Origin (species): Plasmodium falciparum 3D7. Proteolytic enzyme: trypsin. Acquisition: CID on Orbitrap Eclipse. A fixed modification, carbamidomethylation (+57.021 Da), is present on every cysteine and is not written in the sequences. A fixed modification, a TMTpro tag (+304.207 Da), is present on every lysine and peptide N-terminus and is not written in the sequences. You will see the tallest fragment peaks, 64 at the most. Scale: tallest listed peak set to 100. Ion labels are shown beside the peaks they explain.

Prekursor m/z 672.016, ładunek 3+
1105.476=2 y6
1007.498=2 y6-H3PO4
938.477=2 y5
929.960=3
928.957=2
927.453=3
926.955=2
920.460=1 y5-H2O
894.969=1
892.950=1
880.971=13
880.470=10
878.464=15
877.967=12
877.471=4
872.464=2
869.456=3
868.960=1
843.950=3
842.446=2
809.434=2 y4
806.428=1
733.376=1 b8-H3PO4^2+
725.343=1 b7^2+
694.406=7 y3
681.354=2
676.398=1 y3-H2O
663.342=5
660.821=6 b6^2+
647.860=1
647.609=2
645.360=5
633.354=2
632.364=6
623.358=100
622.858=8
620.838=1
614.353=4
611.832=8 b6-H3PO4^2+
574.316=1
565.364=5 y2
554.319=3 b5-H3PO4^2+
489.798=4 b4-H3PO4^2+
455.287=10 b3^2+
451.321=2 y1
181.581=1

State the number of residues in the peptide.
A total of 9 residues.

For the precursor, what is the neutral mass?
2013.026 Da, the result of (m/z minus 1.00728) times 3.

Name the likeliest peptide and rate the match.
KGDS[+79.9663]EDENK
Certainty: near certain, 99%
Other contenders: -

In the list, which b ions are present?
b3, b6 and b7.